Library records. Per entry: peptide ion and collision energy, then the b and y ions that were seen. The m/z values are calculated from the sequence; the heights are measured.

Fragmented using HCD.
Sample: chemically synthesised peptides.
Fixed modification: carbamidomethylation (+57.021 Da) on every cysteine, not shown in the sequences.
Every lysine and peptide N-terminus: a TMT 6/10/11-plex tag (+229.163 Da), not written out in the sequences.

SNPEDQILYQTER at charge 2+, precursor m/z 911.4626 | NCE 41
175.12	82	y1
304.16	13	y2
317.20	75	b1
405.21	25	y3
431.25	96	b2
528.30	7	b3
533.27	15	y4
657.34	26	b4
696.33	26	y5
772.37	100	b5
809.42	23	y6
900.43	91	b6
922.50	12	y7
1013.51	31	b7
1050.56	69	y8
1126.59	13	b8
1165.58	18	y9
1294.63	4	y10
1391.68	26	y11
1505.72	4	y12

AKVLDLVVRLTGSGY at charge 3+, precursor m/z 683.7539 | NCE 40
182.08	16	y1
239.10	13	y2
301.21	11	b1
326.13	3	y3
329.74	22	b2++
379.27	25	b3++
435.81	13	b4++
484.20	2	y5
493.33	100	b5++
549.87	40	b6++
599.40	48	b7++
648.94	15	b8++
658.47	2	b2
753.39	4	y7
757.53	2	b3
852.46	9	y8
875.03	6	y14++
951.53	8	y9
985.64	4	b5
1064.61	31	y10
1179.64	10	y11
1292.72	7	y12
1391.79	4	y13

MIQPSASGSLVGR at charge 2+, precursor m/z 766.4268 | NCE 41
175.12	31	y1
232.14	9	y2
331.21	8	y3
361.21	100	b1
444.29	4	y4
474.29	46	b2
531.32	4	y5
588.35	7	y6
602.35	56	b3
675.38	7	y7
746.42	7	y8
786.44	8	b5
833.45	10	y9
857.48	5	b6
930.50	52	y10
944.51	3	b7
1001.53	4	b8
1058.56	10	y11
1088.56	8	b9
1171.64	14	y12
1201.64	2	b10

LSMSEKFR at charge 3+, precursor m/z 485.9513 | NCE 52
175.12	100	y1
322.19	8	y2
340.23	1	y3++
343.25	33	b1
430.29	68	b2
561.33	11	b3
648.36	7	b4
777.40	4	b5
1113.59	1	y7